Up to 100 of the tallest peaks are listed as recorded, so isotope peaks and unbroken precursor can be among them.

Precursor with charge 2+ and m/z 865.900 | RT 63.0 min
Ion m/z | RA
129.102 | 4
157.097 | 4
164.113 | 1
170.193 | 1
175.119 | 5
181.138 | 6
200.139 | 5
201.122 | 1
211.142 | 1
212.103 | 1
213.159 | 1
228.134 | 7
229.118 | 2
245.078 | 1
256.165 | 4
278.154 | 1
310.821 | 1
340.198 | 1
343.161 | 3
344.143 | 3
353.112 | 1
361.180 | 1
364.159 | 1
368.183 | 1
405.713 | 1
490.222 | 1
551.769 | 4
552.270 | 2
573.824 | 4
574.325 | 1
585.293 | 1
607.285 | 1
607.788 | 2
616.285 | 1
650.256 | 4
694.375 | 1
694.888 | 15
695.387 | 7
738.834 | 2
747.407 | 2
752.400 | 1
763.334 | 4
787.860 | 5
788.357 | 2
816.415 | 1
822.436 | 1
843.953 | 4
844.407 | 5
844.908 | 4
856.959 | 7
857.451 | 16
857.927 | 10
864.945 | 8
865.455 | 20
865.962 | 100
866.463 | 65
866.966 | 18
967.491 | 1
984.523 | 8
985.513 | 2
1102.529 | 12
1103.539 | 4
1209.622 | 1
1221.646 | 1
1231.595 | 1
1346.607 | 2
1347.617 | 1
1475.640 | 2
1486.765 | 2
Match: [Carbamyl]-IVEDEPNKIC[Carbamidomethyl]EADR
How sure: 90%
Also possible: n/a
PTMs: carbamylation on the N-terminus and carbamidomethylation on C10; Chemical formula: C70H115N21O28S; Bond coverage: 10 of 13; Protein: Exportin-2 (CSE1L, P55060); Organism: Homo sapiens; Observed mass: 1729.785 Da; Order taken from the database: P6-K8, A12-D13
Peak identities:
| m/z | ion |
|---|---|
| 129.10 | a1 |
| 157.10 | b1 |
| 175.12 | y1 |
| 256.17 | b2 |
| 340.20 | int. PNK |
| 344.14 | int. VED |
| 361.18 | y3 |
| 490.22 | y4 |
| 551.77 | y9^2 |
| 552.27 | y9^2 iso1 |
| 607.29 | y10-H2O^2 |
| 607.79 | y10-H2O^2 iso1 |
| 616.29 | y10^2 |
| 650.26 | y5 |
| 763.33 | y6 |
| 787.86 | y13^2 |
| 788.36 | y13^2 iso1 |
| 1102.53 | y9 |
| 1103.54 | y9 iso1 |
| 1346.61 | y11 |
| 1347.62 | y11 iso1 |
| 1475.64 | y12 |

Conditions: Derived from Homo sapiens. Sample details: material: cultured cells; fraction: HILIC fraction 12. The protease used was trypsin. Fragmentation = HCD.